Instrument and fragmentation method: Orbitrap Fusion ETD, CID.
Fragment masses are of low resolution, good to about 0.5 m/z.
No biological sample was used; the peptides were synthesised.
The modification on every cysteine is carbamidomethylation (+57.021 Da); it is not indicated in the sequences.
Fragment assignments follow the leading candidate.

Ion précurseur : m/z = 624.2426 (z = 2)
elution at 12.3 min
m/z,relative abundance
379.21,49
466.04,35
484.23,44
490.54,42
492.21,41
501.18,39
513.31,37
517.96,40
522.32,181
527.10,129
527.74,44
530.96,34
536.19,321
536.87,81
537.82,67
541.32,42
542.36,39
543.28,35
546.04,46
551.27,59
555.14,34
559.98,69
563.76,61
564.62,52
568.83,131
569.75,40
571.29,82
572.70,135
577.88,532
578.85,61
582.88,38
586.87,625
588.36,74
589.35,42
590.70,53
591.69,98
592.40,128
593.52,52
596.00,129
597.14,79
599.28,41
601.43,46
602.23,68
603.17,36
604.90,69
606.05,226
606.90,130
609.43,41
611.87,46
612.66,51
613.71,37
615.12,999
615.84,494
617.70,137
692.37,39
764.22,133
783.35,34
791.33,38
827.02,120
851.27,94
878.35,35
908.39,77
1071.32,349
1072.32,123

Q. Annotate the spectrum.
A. 615.12: precursor-H2O^2+, 586.87: b10^2+, 1071.32: b9, 536.19: b9^2+ or y9-H2O^2+, 764.22: b6, 1072.32: b9 isotope, 851.27: b7, 908.39: b8, 379.21: y4-H2O, 484.23: y5

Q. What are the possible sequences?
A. ASCRCESGYTG
Posterior probability: 0.99

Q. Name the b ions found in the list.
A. b6, b7, b8, b9 and b10.

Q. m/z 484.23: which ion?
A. At m/z 484.23: y5, corresponding to the last 5 residues (SGYTG), charge 1+.

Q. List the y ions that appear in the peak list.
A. y5.